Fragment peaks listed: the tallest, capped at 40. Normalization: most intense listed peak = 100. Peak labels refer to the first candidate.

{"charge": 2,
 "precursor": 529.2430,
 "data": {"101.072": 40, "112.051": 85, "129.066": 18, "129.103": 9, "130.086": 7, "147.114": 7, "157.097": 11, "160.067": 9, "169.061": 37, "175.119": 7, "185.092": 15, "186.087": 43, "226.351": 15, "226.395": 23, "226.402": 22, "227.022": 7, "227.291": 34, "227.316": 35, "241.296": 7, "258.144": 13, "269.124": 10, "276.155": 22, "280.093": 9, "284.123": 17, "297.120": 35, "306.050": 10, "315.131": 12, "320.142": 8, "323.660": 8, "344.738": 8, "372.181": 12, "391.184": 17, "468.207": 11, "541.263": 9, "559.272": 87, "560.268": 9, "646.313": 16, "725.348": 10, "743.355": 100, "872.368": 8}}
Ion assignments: 147.114 y1, 276.155 y2, 391.184 y3, 559.272 y5, 646.313 y6, 323.660 y6^2, 743.355 y7, 372.181 y7^2, 315.131 b3, 129.103 y1-18, 130.086 y1-17, 258.144 y2-18, 541.263 y5-18, 725.348 y7-18, 169.061 b2-18, 297.120 b3-18, 157.097 internal PS-28, 185.092 internal PS, 186.087 internal GQ, 284.123 internal PAD, 468.207 internal PSPAD, 101.072 Imm-Q
Matches:
- EGQPSPADEK, 99%
Chemical formula: C43H68N12O19
Mass error: -0.9 ppm
Intensity explained: 63%
From protein: Vacuolar protein sorting-associated protein 4B (VPS4B, O75351)
Position in protein: 89-98
Taxon: Homo sapiens

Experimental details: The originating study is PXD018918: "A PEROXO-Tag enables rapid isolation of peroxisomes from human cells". The material is from Homo sapiens. Protease used: trypsin. Mass spectrometer: Q Exactive HF-X.